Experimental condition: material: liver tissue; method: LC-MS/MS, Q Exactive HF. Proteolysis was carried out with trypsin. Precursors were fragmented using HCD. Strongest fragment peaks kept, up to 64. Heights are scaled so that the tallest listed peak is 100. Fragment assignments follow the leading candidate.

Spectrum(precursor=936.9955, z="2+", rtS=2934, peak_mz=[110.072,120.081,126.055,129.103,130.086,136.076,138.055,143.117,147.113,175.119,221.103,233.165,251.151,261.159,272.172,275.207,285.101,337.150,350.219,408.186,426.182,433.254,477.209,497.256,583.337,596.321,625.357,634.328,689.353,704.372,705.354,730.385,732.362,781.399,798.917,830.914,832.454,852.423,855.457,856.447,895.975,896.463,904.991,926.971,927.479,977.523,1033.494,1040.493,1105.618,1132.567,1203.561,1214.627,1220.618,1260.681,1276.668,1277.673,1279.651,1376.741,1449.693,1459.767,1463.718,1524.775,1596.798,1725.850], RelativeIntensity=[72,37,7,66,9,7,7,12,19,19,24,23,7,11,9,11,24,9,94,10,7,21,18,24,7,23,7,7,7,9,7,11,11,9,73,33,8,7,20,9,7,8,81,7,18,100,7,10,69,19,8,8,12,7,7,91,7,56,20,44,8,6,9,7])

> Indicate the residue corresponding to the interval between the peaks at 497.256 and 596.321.
They sit 99.065 apart, and that matches valine (V) (residue mass 99.068).

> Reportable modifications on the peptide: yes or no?
Yes, it carries oxidation on M4.

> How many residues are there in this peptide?
The peptide is 16 residues long.

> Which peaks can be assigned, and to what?
175.119 = y1 +R | 272.172 = y2 +P | 634.328 = y5 +SFQ | 781.399 = y6 +F | 977.523 = y8 +PV | 1105.618 = y9 +K | 1277.673 = y11 +GD | 1376.741 = y12 +V | 830.914 = y14++ +HM(ox) | 350.219 = b3 +VLH | 497.256 = b4 +M(ox) | 596.321 = b5 +V | 896.463 = b8 +GDK | 1459.767 = y13-CH4SO | 798.917 = y14-CH4SO++ | 433.254 = b4-CH4SO | 704.372 = b7-CH4SO | 904.991 = p-CH4SO++ | 251.151 = internal LH | 285.101 = internal HM(ox) | 110.072 = immonium H | 120.081 = immonium F

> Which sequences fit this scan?
VLHM(ox)VGDKPVFSFQPR
ID confidence: 99%

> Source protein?
Serine--tRNA ligase, mitochondrial (SARS2, Q9NP81), residues 188 to 203.